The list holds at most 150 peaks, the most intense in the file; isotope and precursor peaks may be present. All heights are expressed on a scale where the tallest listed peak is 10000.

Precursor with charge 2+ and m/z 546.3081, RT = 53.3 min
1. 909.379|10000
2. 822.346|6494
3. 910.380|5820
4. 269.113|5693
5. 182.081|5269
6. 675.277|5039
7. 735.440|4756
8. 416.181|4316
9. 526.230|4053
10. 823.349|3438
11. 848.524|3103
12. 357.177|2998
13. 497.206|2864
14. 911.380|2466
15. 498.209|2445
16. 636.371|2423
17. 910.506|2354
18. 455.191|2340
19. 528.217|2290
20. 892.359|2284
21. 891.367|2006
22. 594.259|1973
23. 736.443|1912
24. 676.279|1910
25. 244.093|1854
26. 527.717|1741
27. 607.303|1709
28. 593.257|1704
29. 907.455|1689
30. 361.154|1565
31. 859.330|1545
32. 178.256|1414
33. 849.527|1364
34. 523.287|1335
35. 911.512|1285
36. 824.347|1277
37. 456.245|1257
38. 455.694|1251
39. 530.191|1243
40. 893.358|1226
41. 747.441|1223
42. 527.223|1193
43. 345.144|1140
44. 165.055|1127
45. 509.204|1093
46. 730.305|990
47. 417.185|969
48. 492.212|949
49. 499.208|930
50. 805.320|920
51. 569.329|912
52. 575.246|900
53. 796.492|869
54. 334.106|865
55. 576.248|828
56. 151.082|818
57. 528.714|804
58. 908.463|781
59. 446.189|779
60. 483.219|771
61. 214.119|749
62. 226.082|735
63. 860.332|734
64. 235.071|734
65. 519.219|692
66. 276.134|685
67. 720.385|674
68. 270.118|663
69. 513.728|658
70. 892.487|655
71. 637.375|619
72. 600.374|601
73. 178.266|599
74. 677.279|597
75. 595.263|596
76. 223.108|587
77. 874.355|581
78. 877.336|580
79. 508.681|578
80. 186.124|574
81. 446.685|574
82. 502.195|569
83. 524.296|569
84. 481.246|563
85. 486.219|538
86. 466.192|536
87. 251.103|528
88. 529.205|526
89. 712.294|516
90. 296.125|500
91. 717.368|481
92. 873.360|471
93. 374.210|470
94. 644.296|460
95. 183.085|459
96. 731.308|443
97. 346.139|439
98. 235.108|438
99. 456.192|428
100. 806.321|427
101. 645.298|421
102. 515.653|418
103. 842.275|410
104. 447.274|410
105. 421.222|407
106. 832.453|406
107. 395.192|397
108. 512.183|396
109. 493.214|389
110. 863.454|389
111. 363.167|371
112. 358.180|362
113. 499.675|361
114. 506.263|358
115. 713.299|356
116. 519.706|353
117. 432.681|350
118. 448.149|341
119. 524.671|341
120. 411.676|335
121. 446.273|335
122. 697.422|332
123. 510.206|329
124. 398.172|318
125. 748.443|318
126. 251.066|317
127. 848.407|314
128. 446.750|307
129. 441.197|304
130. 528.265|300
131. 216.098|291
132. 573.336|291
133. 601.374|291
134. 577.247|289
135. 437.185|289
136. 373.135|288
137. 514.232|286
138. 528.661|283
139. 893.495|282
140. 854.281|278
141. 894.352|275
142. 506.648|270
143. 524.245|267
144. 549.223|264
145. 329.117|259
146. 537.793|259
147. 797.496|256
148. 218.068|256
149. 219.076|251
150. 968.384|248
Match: NEIVLKVNY [confident, 99%]
Calculated mass: 1090.6023 Da | Precursor mass error: -0.6 ppm | Share of listed intensity explained: 19% | Bond coverage: 7 of 8 | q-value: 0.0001 | Species: Homo sapiens
What each peak is: 182.08: y1 +Y | 296.13: y2 +N | 395.19: y3 +V | 523.29: y4 +K | 636.37: y5 +L | 735.44: y6 +V | 848.52: y7 +I | 244.09: b2 +NE | 357.18: b3 +I | 456.25: b4 +V | 569.33: b5 +L | 697.42: b6 +K | 796.49: b7 +V | 506.26: y4-NH3 | 226.08: b2-H2O | 216.10: a2 | 537.79: prec-NH3++ | 183.09: y1 M+1 | 358.18: b3 M+1 | 637.38: y5 M+1 | 736.44: y6 M+1 | 797.50: b7 M+1 | 849.53: y7 M+1
Probably mixed in: NVM[+15.9949]GEQFSY/2 at m/z 545.73, with 214.12: b2 | 269.11: y2 | 361.15: b3 | 416.18: y3 | 675.28: b6 | 730.31: y6 | 822.35: b7 | 877.34: y7 | 909.38: b8

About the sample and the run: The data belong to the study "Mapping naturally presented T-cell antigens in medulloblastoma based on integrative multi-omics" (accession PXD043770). Species of origin: Homo sapiens. Sample details: material: brain tumor tissue; clinical group: medulloblastoma; extract: HLA class I immunoprecipitation (W6/32). Undigested sample; no protease applied. Note that the data were acquired on Orbitrap Fusion Lumos with CID fragmentation.